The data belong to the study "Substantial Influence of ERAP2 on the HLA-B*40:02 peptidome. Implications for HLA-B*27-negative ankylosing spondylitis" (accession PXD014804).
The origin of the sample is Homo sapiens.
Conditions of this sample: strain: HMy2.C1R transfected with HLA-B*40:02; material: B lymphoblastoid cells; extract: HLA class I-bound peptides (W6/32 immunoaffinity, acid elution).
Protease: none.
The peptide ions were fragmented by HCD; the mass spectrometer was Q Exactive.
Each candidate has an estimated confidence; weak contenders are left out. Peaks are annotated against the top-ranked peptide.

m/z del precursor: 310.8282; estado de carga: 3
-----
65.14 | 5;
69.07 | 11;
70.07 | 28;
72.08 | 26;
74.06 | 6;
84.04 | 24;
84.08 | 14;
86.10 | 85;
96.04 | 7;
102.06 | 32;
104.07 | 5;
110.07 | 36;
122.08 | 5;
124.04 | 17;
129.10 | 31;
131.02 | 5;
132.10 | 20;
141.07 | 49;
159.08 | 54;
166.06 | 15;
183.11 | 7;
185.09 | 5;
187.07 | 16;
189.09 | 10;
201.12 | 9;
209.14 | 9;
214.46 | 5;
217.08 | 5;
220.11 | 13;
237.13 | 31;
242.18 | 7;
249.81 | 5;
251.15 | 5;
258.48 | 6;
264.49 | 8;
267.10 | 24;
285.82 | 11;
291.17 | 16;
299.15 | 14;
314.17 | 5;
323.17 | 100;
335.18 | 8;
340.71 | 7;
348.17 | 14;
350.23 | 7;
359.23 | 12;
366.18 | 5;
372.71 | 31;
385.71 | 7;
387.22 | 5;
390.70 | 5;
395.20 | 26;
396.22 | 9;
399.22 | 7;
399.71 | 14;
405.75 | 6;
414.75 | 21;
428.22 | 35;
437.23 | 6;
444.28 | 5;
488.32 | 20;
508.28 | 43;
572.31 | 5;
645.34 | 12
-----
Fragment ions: 267.10 -> y2 +TM(+15.99), 395.20 -> y3 +K, 508.28 -> y4 +I, 645.34 -> y5 +H, 323.17 -> y5²⁺, 372.71 -> y6²⁺ +V, 437.23 -> y7²⁺ +E, 187.07 -> b2 +GE, 444.28 -> y4-CH4SO, 291.17 -> y5-CH4SO²⁺, 314.17 -> y5-H2O²⁺, 340.71 -> y6-CH4SO²⁺, 428.22 -> y7-H2O²⁺, 159.08 -> a2, 209.14 -> internal VH-CO, 237.13 -> internal VH, 242.18 -> internal IK, 251.15 -> internal HI, 348.17 -> internal EVH-H2O, 366.18 -> internal EVH, 72.08 -> imm(V), 74.06 -> imm(T), 84.04 -> imm(E-H2O), 84.08 -> imm(K-NH3), 86.10 -> imm(L/I), 102.06 -> imm(E), 110.07 -> imm(H)
Interpretation: GEVHIKTM(+15.99)
Probability: 99%
Mods: oxidation on M8
Molecular formula: C39H67N11O13S
Calculated mass: 929.4641 Da
Explained intensity: 61%
Backbone bonds with an ion: 6 of 7
Protein: Amyloid-beta A4 precursor protein-binding family A member 3 (APBA3, O96018)
Taxon: Homo sapiens